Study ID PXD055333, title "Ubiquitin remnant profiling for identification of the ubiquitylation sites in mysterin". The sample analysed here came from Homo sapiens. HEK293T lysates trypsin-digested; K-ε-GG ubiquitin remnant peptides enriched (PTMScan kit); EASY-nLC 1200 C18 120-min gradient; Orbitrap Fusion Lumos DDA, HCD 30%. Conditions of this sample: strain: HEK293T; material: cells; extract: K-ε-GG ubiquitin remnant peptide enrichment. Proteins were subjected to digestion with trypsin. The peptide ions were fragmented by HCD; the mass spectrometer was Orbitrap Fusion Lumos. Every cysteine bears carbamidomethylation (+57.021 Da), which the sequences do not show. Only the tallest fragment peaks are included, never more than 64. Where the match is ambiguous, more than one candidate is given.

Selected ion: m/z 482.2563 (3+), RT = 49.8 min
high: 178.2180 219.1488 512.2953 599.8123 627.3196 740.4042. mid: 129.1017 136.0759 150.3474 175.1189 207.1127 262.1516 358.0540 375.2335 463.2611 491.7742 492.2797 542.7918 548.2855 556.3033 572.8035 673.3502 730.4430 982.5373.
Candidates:
1) VFSEK[GG]LDHLSR	confident
Mods: a diglycine remnant of ubiquitin on K5; Share of listed intensity explained: 61%; Protein match: E3 ubiquitin-protein ligase RNF123 (RNF123, Q5XPI4); Protein positions: 810-820; Taxon: Homo sapiens; Observed mass: 1443.747 Da; Order taken from the database: none
Ions assigned: [(175.1189, "y1"), (219.1488, "a2"), (262.1516, "y2"), (375.2335, "y3"), (491.7742, "y7²⁺"), (492.2797, "y7²⁺ isotope"), (512.2953, "y4"), (556.3033, "y8²⁺"), (599.8123, "y9²⁺"), (627.3196, "y5"), (673.3502, "y10²⁺"), (740.4042, "y6"), (982.5373, "y7")]